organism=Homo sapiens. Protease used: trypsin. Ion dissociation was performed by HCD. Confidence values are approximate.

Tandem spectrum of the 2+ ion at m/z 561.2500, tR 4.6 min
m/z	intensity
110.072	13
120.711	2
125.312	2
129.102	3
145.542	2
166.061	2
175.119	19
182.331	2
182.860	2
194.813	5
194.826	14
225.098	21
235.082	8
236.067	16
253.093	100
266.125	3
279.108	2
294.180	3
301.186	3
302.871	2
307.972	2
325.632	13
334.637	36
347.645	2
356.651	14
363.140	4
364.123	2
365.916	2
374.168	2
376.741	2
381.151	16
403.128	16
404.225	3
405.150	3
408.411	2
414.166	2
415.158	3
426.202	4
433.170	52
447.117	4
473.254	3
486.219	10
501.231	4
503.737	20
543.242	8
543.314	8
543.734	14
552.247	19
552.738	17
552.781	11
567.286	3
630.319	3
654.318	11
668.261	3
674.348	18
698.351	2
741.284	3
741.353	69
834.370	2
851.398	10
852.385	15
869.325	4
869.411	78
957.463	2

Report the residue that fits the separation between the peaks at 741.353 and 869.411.
Observed difference: 128.058. Matching residue: glutamine (Q). Residue mass: 128.059.

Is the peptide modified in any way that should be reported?
Yes. Present: deamidation on N1.

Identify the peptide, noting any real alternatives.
{"N(+0.98)HQSSYQTR": "confident, 99%"}

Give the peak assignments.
{"110.072": "immonium H", "175.119": "y1", "225.098": "a2", "235.082": "b2-H2O", "236.067": "b2-NH3", "253.093": "b2", "266.125": "int HQ", "363.140": "b3-H2O", "364.123": "b3-NH3", "381.151": "b3", "404.225": "y3", "415.158": "b7-NH3^2+", "426.202": "y7-H2O^2+", "503.737": "y8^2+", "552.247": "precursor-H2O^2+", "552.738": "precursor-NH3^2+", "567.286": "y4", "654.318": "y5", "741.353": "y6", "851.398": "y7-H2O", "852.385": "y7-NH3", "869.411": "y7"}

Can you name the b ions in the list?
b2 and b3.

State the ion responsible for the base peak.
m/z 253.093, ion b2, the first 2 residues (NH), charge 1+.

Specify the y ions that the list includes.
y1, y3, y4, y5, y6, y7 and y8.